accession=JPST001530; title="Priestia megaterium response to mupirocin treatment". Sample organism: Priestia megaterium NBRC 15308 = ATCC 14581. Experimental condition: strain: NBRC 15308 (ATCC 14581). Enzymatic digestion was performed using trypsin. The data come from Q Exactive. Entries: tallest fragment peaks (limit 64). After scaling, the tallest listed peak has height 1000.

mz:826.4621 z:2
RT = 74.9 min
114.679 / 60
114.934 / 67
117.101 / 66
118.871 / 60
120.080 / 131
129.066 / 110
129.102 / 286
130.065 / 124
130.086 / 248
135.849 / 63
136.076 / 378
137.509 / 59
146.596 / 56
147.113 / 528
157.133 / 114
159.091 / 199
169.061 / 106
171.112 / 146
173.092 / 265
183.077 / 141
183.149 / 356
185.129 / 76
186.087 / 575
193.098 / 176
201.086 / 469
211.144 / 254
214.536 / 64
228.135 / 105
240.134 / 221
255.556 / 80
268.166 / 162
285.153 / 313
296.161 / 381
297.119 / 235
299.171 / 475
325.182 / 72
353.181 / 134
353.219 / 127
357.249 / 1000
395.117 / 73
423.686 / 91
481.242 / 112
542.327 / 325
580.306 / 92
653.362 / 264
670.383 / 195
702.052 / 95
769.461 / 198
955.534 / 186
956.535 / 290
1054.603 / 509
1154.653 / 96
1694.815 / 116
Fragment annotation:
129.10 → y1-18
130.09 → y1-17
147.11 → y1
157.13 → AL-28 internal
159.09 → Imm-W
171.11 → LG internal
173.09 → a2
183.08 → b2-18
183.15 → PI-28 internal
185.13 → AL internal
186.09 → GQ internal
201.09 → b2
211.14 → PI internal
228.14 → QV internal
285.15 → GQV internal
296.16 → b3-18
299.17 → LGQ internal
353.18 → b4-18
357.25 → y3
481.24 → b5-18
542.33 → y5
580.31 → b6-18
653.36 → y6-17
670.38 → y6
769.46 → y7
955.53 → y8
1054.60 → y9
Assignment: EALGQVVWVQGQPIK
Conf.: confident
Mods: none | Precursor error: +0.2 ppm | Backbone bonds with an ion: 8 of 14 | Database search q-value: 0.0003 | Observed mass: 1650.910 Da | Residues whose order the peaks leave open: E1-A2, L3-V6, G11-Q12, P13-I14